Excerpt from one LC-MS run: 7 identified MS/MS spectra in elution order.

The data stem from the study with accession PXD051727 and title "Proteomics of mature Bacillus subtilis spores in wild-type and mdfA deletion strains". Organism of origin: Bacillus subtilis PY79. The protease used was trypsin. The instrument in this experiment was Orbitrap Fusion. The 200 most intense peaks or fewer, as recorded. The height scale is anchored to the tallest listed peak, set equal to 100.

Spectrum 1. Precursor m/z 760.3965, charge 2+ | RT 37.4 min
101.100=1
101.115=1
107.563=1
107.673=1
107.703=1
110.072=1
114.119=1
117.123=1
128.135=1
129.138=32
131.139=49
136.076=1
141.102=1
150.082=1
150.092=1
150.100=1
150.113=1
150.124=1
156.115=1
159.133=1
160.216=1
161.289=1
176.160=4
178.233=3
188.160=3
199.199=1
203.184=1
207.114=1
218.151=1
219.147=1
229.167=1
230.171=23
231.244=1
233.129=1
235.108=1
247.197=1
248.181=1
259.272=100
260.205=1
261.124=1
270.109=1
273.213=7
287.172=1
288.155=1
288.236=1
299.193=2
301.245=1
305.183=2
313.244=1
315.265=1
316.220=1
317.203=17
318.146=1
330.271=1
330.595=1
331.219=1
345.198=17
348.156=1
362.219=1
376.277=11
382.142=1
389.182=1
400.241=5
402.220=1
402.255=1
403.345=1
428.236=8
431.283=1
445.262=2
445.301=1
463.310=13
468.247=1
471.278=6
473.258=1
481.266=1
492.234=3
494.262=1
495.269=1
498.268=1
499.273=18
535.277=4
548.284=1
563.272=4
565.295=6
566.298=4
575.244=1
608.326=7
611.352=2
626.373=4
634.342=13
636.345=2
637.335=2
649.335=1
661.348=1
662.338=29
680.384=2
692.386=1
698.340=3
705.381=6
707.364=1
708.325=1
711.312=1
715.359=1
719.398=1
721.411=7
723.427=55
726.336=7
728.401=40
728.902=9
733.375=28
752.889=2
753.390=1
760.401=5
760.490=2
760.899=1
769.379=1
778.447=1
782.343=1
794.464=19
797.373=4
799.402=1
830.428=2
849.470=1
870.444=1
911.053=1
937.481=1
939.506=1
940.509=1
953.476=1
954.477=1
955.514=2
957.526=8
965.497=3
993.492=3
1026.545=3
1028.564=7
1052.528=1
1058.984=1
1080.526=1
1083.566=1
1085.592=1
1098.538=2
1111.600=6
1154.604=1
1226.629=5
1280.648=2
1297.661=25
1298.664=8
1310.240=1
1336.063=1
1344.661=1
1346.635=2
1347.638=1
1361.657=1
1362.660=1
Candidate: [TMT6plex]-DM[Oxidation]AYAPYSK[TMT6plex]
Certainty: confident, 99%
Mass error: -0.6 ppm; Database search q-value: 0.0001
Identified fragments:
376.277,y1+
463.310,y2+
626.373,y3+
723.427,y4+
362.219,y4++
794.464,y5+
957.526,y6+
1028.564,y7+
345.198,b1+
492.234,b2+
563.272,b3+
726.336,b4+
797.373,b5+
445.301,y2-H2O+
1111.600,y8-CH4SO+
428.236,b2-CH4SO+
499.273,b3-CH4SO+
662.338,b4-CH4SO+
708.325,b4-H2O+
733.375,b5-CH4SO+
830.428,b6-CH4SO+
993.492,b7-CH4SO+
1080.526,b8-CH4SO+
317.203,a1+
535.277,a3+
698.340,a4+
769.379,a5+
728.401,precursor-CH4SO++
760.401,precursor++
348.156,internal PYS
382.142,internal M[Oxidation]AY
136.076,Imm-Y
230.171,intact tag
128.135,reporter ion
129.138,reporter ion
131.139,reporter ion
728.902,precursor-CH4SO++ isotope
760.899,precursor++ isotope

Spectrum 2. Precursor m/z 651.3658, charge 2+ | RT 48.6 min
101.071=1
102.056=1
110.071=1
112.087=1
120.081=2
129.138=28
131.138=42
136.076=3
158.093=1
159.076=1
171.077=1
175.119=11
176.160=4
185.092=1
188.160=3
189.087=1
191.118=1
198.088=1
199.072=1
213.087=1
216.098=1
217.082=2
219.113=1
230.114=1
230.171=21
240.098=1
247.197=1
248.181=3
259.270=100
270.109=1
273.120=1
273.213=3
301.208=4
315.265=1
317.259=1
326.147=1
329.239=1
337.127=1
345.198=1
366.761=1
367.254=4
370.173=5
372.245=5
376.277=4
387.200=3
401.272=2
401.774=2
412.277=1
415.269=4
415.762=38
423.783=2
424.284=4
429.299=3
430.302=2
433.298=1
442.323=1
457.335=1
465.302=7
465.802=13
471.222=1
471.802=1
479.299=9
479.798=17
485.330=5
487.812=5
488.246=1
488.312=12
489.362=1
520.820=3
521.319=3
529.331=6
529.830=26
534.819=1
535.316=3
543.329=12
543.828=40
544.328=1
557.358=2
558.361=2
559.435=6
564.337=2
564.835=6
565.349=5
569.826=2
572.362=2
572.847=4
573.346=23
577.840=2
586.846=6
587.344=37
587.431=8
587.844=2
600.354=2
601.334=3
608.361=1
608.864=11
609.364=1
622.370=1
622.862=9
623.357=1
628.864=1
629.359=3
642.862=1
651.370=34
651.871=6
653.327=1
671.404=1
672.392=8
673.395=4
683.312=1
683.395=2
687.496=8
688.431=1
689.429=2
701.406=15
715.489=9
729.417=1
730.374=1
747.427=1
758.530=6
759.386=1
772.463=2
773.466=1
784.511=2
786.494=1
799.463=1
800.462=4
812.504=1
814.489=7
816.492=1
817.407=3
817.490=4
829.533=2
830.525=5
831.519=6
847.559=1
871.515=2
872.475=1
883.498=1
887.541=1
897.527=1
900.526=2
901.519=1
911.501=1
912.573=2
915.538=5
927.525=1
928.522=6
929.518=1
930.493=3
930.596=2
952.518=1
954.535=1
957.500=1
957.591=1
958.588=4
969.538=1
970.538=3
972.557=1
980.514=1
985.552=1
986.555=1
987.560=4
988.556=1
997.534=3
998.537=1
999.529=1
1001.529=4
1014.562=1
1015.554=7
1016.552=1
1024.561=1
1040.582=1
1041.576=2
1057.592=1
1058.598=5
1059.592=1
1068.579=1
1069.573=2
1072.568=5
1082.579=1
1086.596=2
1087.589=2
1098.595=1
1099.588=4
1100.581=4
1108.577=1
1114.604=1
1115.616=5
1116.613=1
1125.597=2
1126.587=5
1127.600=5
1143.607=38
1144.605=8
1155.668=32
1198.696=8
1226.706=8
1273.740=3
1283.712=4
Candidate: [TMT6plex]-AALSELTPDR
Certainty: fairly confident, 90%
Mass error: -1.5 ppm; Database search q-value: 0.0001
Identified fragments:
175.119,y1+
387.200,y3+
488.246,y4+
601.334,y5+
730.374,y6+
817.407,y7+
930.493,y8+
1001.529,y9+
301.208,b1+
372.245,b2+
485.330,b3+
572.362,b4+
701.406,b5+
814.489,b6+
915.538,b7+
158.093,y1-NH3+
273.120,y2-NH3+
370.173,y3-NH3+
471.222,y4-NH3+
683.395,b5-H2O+
897.527,b7-H2O+
273.213,a1+
457.335,a3+
786.494,a6+
887.541,a7+
642.862,precursor-NH3++
651.370,precursor++
102.056,Imm-E
112.087,Imm-R-NH3
230.171,intact tag
129.138,reporter ion
131.138,reporter ion
651.871,precursor++ isotope

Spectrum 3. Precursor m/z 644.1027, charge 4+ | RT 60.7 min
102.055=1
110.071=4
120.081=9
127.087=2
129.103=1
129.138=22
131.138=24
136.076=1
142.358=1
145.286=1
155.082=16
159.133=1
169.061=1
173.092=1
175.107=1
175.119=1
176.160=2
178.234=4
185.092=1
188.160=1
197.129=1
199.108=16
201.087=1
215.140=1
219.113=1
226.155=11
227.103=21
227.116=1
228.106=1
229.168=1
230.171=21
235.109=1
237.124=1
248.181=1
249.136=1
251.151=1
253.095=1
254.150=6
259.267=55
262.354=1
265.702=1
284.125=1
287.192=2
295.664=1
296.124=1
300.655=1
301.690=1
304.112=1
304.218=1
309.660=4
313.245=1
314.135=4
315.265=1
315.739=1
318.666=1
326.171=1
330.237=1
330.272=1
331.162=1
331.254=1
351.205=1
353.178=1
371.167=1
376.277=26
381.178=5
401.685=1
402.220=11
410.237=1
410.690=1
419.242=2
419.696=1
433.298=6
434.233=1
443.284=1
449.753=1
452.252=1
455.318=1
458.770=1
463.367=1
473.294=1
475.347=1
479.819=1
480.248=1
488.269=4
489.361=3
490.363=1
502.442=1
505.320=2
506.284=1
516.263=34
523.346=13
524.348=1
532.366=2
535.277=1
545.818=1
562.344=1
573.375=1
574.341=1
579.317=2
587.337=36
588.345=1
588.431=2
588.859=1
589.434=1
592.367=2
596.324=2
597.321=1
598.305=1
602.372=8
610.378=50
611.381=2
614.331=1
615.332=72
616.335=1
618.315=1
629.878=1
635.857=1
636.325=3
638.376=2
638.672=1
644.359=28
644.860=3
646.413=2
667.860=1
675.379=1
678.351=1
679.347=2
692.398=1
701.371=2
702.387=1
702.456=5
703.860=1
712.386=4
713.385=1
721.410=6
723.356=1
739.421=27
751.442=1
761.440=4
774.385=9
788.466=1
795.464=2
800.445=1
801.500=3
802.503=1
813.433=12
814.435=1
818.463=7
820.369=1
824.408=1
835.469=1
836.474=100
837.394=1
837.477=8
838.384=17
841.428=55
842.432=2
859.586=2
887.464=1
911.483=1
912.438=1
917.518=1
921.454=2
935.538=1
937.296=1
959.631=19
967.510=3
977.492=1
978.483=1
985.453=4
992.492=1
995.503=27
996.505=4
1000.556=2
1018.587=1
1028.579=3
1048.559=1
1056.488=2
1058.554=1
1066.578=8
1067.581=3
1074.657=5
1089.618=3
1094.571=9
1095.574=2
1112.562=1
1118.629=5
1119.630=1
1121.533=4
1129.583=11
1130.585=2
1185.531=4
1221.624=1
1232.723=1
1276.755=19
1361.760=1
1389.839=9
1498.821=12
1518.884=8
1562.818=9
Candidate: [TMT6plex]-K[TMT6plex]DM[Oxidation]QDELLDLHDNVGK[TMT6plex]
Certainty: fairly confident, 90%
Mass error: +1.6 ppm; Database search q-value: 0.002
Identified fragments:
376.277,y1+
433.298,y2+
532.366,y3+
646.413,y4+
761.440,y5+
449.753,y6++
702.456,b2+
1221.624,b6+
667.860,b7++
1562.818,b9+
1028.579,b5-CH4SO+
1498.821,b9-CH4SO+
102.055,Imm-E
110.071,Imm-H
230.171,intact tag
129.138,reporter ion
131.138,reporter ion

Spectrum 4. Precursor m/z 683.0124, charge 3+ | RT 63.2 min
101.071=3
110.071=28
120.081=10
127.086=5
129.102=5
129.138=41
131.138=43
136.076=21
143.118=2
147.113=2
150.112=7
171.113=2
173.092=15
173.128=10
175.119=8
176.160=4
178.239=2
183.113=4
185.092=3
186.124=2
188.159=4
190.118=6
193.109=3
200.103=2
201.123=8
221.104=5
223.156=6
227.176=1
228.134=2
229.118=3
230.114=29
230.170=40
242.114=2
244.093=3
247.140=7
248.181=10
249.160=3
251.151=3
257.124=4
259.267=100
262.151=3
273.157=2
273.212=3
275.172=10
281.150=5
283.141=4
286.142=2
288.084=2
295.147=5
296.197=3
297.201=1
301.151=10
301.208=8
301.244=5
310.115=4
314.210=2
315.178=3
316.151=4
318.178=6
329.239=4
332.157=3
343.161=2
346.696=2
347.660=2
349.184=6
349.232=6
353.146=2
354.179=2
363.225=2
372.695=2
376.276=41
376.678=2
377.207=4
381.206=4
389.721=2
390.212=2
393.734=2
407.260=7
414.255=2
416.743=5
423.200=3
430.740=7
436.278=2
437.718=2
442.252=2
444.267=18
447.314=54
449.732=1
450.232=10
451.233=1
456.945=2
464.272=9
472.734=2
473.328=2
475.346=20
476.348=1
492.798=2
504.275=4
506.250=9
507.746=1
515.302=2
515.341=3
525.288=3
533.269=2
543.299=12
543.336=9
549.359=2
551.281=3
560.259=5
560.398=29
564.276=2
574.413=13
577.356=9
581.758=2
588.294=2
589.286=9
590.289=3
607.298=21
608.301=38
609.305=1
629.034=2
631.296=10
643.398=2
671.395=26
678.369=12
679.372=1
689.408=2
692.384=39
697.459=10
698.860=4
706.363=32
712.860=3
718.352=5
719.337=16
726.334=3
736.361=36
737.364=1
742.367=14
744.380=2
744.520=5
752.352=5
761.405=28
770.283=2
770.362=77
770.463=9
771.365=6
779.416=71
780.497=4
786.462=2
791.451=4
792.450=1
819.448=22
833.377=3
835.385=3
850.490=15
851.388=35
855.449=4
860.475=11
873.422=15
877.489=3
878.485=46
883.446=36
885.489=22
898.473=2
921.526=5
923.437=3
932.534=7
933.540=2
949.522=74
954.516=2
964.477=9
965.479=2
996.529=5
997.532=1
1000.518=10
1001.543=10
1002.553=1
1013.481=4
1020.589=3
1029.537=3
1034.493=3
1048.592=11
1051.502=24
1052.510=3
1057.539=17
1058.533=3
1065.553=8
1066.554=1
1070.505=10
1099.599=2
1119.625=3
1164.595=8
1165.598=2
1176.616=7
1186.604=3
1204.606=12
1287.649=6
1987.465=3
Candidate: [TMT6plex]-M[Oxidation]ETYILSLDQGTTSSR
Certainty: confident, 99%
Mass error: +0.6 ppm; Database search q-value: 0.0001
Identified fragments:
175.119,y1+
262.151,y2+
349.184,y3+
450.232,y4+
551.281,y5+
608.301,y6+
736.361,y7+
851.388,y8+
964.477,y9+
1051.502,y10+
1164.595,y11+
377.207,b1+
506.250,b2+
607.298,b3+
770.362,b4+
883.446,b5+
996.529,b6+
332.157,y3-NH3+
533.269,y5-H2O+
718.352,y7-H2O+
719.337,y7-NH3+
833.377,y8-H2O+
442.252,b2-CH4SO+
543.299,b3-CH4SO+
589.286,b3-H2O+
706.363,b4-CH4SO+
752.352,b4-H2O+
819.448,b5-CH4SO+
932.534,b6-CH4SO+
1065.553,b7-H2O+
742.367,a4+
855.449,a5+
296.197,internal ILS-H2O
314.210,internal ILS
316.151,internal SLD
101.071,Imm-Q
136.076,Imm-Y
230.170,intact tag
129.138,reporter ion
131.138,reporter ion
297.201,internal ILS-H2O isotope
451.233,y4+ isotope
590.289,b3-H2O+ isotope
609.305,y6+ isotope
737.364,y7+ isotope
771.365,b4+ isotope
933.540,b6-CH4SO+ isotope
965.479,y9+ isotope
997.532,b6+ isotope
1052.510,y10+ isotope
1066.554,b7-H2O+ isotope
1165.598,y11+ isotope
Another precursor seems to contribute: [TMT6plex]-VDVQVDDGFM[Oxidation]HIAK[TMT6plex] [z=3] - y1+ 376.276, b2+ 444.267, y2+ 447.314, b3+ 543.336, y3+ 560.398, b4+ 671.395, y4+ 697.459, b5+ 770.463, b6+ 885.489, b7+ 1000.518, b8+ 1057.539, b9+ 1204.606

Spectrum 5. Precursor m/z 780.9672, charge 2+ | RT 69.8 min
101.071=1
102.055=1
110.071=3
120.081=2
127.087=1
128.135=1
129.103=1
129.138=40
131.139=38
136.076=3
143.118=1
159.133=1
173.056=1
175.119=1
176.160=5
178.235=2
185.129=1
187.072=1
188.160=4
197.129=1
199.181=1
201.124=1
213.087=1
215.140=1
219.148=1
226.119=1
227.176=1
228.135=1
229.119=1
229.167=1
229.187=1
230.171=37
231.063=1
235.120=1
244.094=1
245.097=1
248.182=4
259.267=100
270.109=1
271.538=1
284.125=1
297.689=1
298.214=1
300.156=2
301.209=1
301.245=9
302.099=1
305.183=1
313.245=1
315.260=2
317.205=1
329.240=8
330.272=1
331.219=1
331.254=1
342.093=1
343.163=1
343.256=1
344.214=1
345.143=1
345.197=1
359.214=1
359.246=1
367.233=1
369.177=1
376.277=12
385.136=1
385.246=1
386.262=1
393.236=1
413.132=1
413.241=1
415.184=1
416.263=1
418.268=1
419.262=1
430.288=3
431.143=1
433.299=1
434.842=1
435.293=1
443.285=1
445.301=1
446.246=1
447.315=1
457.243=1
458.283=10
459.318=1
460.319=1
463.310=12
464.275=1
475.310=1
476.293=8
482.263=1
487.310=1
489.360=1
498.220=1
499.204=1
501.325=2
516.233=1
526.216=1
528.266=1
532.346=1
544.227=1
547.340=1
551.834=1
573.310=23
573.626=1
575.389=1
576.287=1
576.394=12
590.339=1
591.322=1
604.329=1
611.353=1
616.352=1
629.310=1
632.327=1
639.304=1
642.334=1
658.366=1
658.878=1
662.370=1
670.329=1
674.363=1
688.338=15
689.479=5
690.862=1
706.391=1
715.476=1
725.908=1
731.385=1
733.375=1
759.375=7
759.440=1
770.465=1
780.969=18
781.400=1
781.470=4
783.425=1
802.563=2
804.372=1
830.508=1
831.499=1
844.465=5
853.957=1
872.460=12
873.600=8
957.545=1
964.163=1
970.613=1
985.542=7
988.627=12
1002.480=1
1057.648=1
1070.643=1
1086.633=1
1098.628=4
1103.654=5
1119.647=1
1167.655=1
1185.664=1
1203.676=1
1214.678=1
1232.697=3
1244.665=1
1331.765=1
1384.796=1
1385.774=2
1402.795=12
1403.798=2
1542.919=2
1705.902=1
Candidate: [TMT6plex]-VEDDALILSK[TMT6plex]
Certainty: confident, 99%
Mass error: +1.4 ppm; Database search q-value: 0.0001
Identified fragments:
376.277,y1+
463.310,y2+
576.394,y3+
689.479,y4+
802.563,y5+
873.600,y6+
988.627,y7+
1103.654,y8+
1232.697,y9+
329.240,b1+
458.283,b2+
573.310,b3+
688.338,b4+
759.375,b5+
872.460,b6+
985.542,b7+
1098.628,b8+
1185.664,b9+
445.301,y2-H2O+
970.613,y7-H2O+
1086.633,y8-NH3+
1214.678,y9-H2O+
670.329,b4-H2O+
1167.655,b9-H2O+
301.245,a1+
430.288,a2+
844.465,a6+
957.545,a7+
780.969,precursor++
185.129,internal AL
187.072,internal DA
199.181,internal LI-CO
201.124,internal LS
227.176,internal LI
231.063,internal DD
298.214,internal ALI
300.156,internal DAL
302.099,internal DDA
413.241,internal DALI
415.184,internal DDAL
431.143,internal EDDA
102.055,Imm-E
230.171,intact tag
128.135,reporter ion
129.138,reporter ion
131.139,reporter ion
781.470,precursor++ isotope

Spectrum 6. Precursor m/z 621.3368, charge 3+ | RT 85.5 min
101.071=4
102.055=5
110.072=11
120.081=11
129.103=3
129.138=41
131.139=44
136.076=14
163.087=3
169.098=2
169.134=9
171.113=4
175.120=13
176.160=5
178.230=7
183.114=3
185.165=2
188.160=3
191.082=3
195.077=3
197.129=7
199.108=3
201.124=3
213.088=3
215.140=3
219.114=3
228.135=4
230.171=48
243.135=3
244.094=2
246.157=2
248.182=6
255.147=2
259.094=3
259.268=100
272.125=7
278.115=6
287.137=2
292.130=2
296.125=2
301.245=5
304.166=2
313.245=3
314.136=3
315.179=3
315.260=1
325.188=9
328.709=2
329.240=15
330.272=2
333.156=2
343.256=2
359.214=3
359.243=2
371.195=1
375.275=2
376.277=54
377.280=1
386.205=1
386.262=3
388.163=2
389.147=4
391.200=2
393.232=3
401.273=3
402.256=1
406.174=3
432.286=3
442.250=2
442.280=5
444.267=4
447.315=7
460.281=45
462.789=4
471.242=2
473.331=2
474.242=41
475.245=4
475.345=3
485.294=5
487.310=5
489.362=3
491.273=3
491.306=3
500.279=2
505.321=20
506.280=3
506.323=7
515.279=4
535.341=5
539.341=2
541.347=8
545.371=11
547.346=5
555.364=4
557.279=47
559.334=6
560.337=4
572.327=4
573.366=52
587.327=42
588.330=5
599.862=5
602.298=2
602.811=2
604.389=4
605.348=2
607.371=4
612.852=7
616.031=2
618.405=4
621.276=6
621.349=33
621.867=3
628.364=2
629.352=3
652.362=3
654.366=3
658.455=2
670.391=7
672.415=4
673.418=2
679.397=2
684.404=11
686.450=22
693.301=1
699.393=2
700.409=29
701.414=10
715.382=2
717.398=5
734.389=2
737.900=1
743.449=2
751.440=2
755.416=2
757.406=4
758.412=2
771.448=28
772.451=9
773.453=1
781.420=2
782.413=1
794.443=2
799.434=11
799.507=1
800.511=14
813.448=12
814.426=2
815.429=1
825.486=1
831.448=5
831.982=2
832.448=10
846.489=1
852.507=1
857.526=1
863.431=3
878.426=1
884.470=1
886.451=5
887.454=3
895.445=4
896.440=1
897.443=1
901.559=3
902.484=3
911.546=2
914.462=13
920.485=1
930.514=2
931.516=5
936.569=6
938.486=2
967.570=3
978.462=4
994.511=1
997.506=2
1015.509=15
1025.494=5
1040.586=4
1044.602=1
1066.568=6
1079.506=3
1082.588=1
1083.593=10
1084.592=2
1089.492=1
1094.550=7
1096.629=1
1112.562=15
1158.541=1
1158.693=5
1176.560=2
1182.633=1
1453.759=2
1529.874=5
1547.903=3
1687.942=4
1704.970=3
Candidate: [TMT6plex]-VMIIPTDEEVM[Oxidation]IAR
Certainty: confident, 99%
Mass error: -0.3 ppm; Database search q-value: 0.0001
Identified fragments:
175.120,y1+
246.157,y2+
359.243,y3+
506.280,y4+
605.348,y5+
734.389,y6+
863.431,y7+
978.462,y8+
1079.506,y9+
1176.560,y10+
329.240,b1+
460.281,b2+
573.366,b3+
686.450,b4+
442.280,y4-CH4SO+
541.347,y5-CH4SO+
670.391,y6-CH4SO+
799.434,y7-CH4SO+
914.462,y8-CH4SO+
1015.509,y9-CH4SO+
1112.562,y10-CH4SO+
1158.541,y10-H2O+
301.245,a1+
432.286,a2+
545.371,a3+
658.455,a4+
102.055,Imm-E
230.171,intact tag
129.138,reporter ion
131.139,reporter ion

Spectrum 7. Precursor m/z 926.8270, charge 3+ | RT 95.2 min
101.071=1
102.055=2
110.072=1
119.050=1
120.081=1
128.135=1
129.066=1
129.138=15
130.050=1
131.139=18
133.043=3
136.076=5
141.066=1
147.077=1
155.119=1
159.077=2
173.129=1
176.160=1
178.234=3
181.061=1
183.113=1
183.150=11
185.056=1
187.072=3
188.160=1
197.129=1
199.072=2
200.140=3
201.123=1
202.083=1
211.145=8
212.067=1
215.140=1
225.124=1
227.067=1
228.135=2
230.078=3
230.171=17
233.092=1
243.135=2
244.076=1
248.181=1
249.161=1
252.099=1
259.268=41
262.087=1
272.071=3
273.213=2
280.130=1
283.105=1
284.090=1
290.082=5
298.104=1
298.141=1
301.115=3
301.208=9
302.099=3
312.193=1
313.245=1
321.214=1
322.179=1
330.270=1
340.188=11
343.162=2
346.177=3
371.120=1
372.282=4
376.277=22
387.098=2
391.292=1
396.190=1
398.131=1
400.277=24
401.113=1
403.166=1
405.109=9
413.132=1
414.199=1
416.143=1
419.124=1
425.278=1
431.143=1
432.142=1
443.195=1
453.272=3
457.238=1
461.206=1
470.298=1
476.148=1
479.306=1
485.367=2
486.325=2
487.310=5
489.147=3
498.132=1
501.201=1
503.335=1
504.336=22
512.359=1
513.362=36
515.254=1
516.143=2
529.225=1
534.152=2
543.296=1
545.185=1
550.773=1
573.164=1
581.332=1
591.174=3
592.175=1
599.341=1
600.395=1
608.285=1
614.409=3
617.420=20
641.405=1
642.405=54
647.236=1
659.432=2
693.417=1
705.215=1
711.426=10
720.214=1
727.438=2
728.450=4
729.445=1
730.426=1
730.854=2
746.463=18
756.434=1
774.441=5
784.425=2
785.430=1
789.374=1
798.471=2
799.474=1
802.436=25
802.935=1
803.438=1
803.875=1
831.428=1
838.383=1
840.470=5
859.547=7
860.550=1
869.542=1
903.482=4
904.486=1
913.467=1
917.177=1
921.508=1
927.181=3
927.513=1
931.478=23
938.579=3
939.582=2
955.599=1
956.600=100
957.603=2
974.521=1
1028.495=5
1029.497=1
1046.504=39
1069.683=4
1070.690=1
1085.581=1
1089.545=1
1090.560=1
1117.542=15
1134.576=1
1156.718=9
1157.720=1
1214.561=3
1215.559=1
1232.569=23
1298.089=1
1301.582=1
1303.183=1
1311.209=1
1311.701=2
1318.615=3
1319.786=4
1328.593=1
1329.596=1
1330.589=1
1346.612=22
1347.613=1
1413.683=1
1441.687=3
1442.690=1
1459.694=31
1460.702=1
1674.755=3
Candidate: [TMT6plex]-AVIEC[Carbamidomethyl]EDADNLYSIPLELQK[TMT6plex]
Certainty: confident, 99%
Mass error: +1.0 ppm; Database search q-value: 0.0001
Identified fragments:
376.277,y1+
504.336,y2+
617.420,y3+
746.463,y4+
859.547,y5+
956.600,y6+
1069.683,y7+
1156.718,y8+
1319.786,y9+
301.208,b1+
400.277,b2+
513.362,b3+
642.405,b4+
802.436,b5+
931.478,b6+
1046.504,b7+
1117.542,b8+
1232.569,b9+
1346.612,b10+
1459.694,b11+
486.325,y2-H2O+
487.310,y2-NH3+
600.395,y3-NH3+
728.450,y4-H2O+
784.425,b5-H2O+
913.467,b6-H2O+
1028.495,b7-H2O+
1214.561,b9-H2O+
1328.593,b10-H2O+
1441.687,b11-H2O+
273.213,a1+
372.282,a2+
485.367,a3+
614.409,a4+
774.441,a5+
903.482,a6+
1089.545,a8+
1318.615,a10+
159.077,internal DA-CO
173.129,internal SI-CO
183.113,internal SI-H2O
183.150,internal IP-CO
187.072,internal DA
200.140,internal NL-CO
201.123,internal SI
202.083,internal DN-CO
211.145,internal IP
215.140,internal IE-CO
225.124,internal IE-H2O
228.135,internal NL
230.078,internal DN
243.135,internal IE
262.087,internal EC[Carbamidomethyl]-CO
272.071,internal EC[Carbamidomethyl]-H2O
290.082,internal EC[Carbamidomethyl]
301.115,internal ADN
302.099,internal DAD
322.179,internal PLE-H2O
340.188,internal PLE
343.162,internal DNL
387.098,internal C[Carbamidomethyl]ED-H2O
401.113,internal EC[Carbamidomethyl]E-H2O
403.166,internal IEC[Carbamidomethyl]
405.109,internal C[Carbamidomethyl]ED
414.199,internal ADNL
416.143,internal DADN
419.124,internal EC[Carbamidomethyl]E
431.143,internal EDAD
453.272,internal IPLE
476.148,internal C[Carbamidomethyl]EDA
534.152,internal EC[Carbamidomethyl]ED
581.332,internal PLELQ
101.071,Imm-Q
102.055,Imm-E
133.043,Imm-C(cam)
136.076,Imm-Y
230.171,intact tag
128.135,reporter ion
129.138,reporter ion
131.139,reporter ion
432.142,internal EDAD isotope
785.430,b5-H2O+ isotope
803.438,b5+ isotope
860.550,y5+ isotope
904.486,a6+ isotope
957.603,y6+ isotope
1029.497,b7-H2O+ isotope
1070.690,y7+ isotope
1157.720,y8+ isotope
1215.559,b9-H2O+ isotope
1329.596,b10-H2O+ isotope
1330.589,b10-H2O+ 2nd isotope
1347.613,b10+ isotope
1442.690,b11-H2O+ isotope
1460.702,b11+ isotope